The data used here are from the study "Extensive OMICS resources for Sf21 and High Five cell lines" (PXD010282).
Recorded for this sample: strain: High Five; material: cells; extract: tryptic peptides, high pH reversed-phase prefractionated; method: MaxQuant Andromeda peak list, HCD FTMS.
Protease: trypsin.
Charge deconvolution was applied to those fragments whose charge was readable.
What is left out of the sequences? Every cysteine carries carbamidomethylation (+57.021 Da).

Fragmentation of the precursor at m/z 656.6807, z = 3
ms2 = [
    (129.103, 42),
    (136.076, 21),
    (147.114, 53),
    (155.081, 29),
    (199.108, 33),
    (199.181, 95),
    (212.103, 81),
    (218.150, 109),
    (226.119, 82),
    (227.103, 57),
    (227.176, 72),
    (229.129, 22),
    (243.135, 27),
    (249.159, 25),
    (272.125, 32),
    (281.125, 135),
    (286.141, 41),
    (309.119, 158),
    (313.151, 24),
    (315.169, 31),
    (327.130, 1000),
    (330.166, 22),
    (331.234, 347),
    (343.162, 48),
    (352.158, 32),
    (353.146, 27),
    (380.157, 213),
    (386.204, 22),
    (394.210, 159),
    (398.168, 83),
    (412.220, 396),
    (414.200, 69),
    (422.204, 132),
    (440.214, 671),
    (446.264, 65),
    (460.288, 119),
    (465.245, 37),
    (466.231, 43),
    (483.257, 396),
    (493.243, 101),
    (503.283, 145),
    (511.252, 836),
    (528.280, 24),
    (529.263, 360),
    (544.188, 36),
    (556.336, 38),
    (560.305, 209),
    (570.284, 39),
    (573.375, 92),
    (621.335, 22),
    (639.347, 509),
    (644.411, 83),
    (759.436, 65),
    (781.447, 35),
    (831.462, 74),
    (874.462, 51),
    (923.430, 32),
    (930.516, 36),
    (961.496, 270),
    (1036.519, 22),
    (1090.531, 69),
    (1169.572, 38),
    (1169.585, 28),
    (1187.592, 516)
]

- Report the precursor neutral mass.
  Take the m/z, subtract 1.00728, multiply what remains by 3, and you get 1967.020 Da.

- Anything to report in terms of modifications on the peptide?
  None.

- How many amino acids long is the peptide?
  18 residues in total.

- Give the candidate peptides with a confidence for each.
  LILESPQPESDDALTLAR
Certainty: secure

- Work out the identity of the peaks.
  199.18 = a(2), 227.18 = b(2), 229.13 = y(2)-17, 460.29 = y(4), 556.34 = b(5), 573.38 = y(5), 644.41 = y(6), 759.44 = y(7), 781.45 = b(7), 874.46 = y(8), 961.50 = y(9), 1090.53 = y(10), 1169.59 = y(11)-18, 1187.59 = y(11)